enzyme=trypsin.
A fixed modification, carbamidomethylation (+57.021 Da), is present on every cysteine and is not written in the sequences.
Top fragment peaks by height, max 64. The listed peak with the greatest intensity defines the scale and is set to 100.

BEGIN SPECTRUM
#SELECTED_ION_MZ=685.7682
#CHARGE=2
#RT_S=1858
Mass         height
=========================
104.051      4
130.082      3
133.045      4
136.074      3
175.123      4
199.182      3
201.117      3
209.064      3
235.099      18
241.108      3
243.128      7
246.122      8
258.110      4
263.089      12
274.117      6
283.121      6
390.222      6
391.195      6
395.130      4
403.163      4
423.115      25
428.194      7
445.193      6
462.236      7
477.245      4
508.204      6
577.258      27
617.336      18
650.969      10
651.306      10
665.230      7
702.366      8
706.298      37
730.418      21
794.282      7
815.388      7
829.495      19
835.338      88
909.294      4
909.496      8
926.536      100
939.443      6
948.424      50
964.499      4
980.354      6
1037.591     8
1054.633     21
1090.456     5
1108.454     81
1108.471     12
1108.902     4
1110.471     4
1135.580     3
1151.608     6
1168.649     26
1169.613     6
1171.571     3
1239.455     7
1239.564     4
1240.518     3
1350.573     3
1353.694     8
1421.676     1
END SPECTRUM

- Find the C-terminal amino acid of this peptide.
  Arginine (R)

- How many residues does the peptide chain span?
  The peptide has 11 residues.

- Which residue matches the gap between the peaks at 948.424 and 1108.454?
  Subtraction gives 160.030, which matches the residue mass of cysteine (C) with carbamidomethylation (160.031).

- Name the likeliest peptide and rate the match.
  MMCLEEDASER [0.99]

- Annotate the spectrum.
  104.051 = immonium M, 263.089 = b2+, 391.195 = y3+, 395.130 = a3+, 403.163 = internal CLE, 423.115 = b3+, 462.236 = y4+, 577.258 = y5+, 706.298 = y6+, 794.282 = b6+, 835.338 = y7+, 948.424 = y8+, 980.354 = b8+, 1090.456 = y9-H2O+, 1108.454 = y9+

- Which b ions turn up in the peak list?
  b2, b3, b6 and b8.

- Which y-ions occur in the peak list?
  y3, y4, y5, y6, y7, y8 and y9.

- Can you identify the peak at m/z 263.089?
  You are looking at b2+ at m/z 263.089, which corresponds to the first 2 residues (MM), charge 1+.

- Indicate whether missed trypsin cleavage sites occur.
  None were missed.